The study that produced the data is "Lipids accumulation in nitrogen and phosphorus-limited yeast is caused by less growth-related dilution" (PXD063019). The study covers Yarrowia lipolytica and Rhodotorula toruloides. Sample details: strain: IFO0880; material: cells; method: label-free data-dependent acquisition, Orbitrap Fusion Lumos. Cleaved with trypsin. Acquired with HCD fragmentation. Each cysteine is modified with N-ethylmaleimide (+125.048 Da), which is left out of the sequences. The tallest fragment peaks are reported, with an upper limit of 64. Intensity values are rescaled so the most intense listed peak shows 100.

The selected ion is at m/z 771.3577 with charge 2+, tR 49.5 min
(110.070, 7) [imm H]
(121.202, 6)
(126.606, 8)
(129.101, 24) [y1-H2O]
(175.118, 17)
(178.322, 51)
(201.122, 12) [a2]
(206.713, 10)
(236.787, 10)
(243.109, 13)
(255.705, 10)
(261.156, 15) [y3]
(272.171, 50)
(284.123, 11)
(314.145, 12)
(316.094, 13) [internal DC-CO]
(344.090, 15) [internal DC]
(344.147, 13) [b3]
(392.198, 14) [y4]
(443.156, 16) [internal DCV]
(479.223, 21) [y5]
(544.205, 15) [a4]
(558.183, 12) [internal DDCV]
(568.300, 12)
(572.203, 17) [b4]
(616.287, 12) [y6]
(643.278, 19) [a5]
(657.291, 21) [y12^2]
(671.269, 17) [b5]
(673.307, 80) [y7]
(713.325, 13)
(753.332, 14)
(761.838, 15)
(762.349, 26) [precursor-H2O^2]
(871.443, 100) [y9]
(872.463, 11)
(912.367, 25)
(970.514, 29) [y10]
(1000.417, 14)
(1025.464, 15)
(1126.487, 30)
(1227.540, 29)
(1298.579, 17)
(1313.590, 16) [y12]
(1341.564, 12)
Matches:
1. LDDCVVVGHSMGGK (confidence 99%)
Formula: C64H104N18O22S2 | Calculated monoisotopic mass: 1540.7014 Da | Precursor mass error: -0.4 ppm | Precursor neutral mass: 1540.701 Da